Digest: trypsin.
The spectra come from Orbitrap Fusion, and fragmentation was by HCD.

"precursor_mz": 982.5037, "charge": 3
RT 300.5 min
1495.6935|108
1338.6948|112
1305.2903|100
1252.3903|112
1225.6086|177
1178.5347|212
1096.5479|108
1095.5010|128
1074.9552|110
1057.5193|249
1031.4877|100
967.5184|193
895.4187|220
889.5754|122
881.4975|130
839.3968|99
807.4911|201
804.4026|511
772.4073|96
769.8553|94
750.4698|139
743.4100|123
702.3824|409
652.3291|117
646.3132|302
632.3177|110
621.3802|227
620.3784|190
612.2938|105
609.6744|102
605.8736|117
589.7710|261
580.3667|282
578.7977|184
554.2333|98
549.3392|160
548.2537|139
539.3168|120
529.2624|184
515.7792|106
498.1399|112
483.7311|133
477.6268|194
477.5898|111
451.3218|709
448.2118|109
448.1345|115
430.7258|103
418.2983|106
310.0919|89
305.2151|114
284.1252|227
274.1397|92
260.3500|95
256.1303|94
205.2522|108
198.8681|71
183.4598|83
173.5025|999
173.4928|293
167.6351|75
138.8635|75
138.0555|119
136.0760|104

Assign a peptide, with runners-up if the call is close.
[TMTpro]-M[Oxidation]AEDQAETIANLIEEC[Carbamidomethyl]GGLEK[TMTpro]
Confidence: 0.90

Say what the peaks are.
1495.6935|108 none
1338.6948|112 y9
1305.2903|100 none
1252.3903|112 none
1225.6086|177 y8
1178.5347|212 b8-18
1096.5479|108 none
1095.5010|128 b7
1074.9552|110 none
1057.5193|249 none
1031.4877|100 none
967.5184|193 y6
895.4187|220 b5
889.5754|122 none
881.4975|130 none
839.3968|99 none
807.4911|201 y5
804.4026|511 none
772.4073|96 none
769.8553|94 none
750.4698|139 y4
743.4100|123 none
702.3824|409 none
652.3291|117 b3
646.3132|302 none
632.3177|110 none
621.3802|227 none
620.3784|190 none
612.2938|105 none
609.6744|102 none
605.8736|117 none
589.7710|261 none
580.3667|282 y2
578.7977|184 none
554.2333|98 none
549.3392|160 none
548.2537|139 none
539.3168|120 none
529.2624|184 none
515.7792|106 none
498.1399|112 none
483.7311|133 none
477.6268|194 none
477.5898|111 none
451.3218|709 y1
448.2118|109 none
448.1345|115 none
430.7258|103 none
418.2983|106 none
310.0919|89 none
305.2151|114 cleaved tag
284.1252|227 none
274.1397|92 none
260.3500|95 none
256.1303|94 none
205.2522|108 none
198.8681|71 none
183.4598|83 none
173.5025|999 none
173.4928|293 none
167.6351|75 none
138.8635|75 none
138.0555|119 none
136.0760|104 none